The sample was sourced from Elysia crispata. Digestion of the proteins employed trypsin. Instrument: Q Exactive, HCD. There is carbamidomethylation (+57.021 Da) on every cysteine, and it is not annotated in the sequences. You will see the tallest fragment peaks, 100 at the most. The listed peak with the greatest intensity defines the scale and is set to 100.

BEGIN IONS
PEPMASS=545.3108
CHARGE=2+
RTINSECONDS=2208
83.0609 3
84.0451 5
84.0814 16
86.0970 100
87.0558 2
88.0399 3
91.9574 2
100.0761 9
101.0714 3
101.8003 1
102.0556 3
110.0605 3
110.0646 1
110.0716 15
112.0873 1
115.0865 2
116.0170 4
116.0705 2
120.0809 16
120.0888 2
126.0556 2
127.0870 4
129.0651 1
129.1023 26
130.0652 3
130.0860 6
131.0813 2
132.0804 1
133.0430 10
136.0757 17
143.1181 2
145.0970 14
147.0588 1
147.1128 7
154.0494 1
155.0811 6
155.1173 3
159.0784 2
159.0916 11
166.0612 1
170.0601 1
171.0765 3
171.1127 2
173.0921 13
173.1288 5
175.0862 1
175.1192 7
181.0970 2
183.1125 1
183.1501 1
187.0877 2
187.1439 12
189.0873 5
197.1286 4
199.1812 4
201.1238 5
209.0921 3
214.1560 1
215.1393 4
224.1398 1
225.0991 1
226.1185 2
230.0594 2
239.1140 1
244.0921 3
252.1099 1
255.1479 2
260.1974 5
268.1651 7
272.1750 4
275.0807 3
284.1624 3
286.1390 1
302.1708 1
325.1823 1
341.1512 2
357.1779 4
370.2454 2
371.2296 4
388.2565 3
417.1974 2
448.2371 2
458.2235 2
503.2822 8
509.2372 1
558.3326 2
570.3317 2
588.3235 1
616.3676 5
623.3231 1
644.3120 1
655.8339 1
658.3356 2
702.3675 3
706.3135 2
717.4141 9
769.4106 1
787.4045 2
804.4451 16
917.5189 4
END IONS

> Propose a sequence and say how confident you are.
ATLSTLDQLK
How sure: firm

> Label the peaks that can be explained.
147.1128 y1, 260.1974 y2, 388.2565 y3, 503.2822 y4, 616.3676 y5, 717.4141 y6, 804.4451 y7, 173.0921 b2, 702.3675 b7, 129.1023 y1-H2O, 130.0860 y1-NH3, 370.2454 y3-H2O, 371.2296 y3-NH3, 155.0811 b2-H2O, 268.1651 b3-H2O, 145.0970 a2, 171.0765 int ST-H2O, 173.1288 int LS-CO, 183.1125 int LS-H2O, 187.1439 int TL-CO, 189.0873 int ST, 197.1286 int TL-H2O, 201.1238 int LS, 215.1393 int TL, 244.0921 int DQ, 284.1624 int TLS-H2O, 302.1708 int TLS, 357.1779 int LDQ, 417.1974 int STLD, 458.2235 int TLDQ, 84.0451 immonium Q-NH3, 84.0814 immonium K-NH3, 86.0970 immonium L/I, 88.0399 immonium D, 101.0714 immonium Q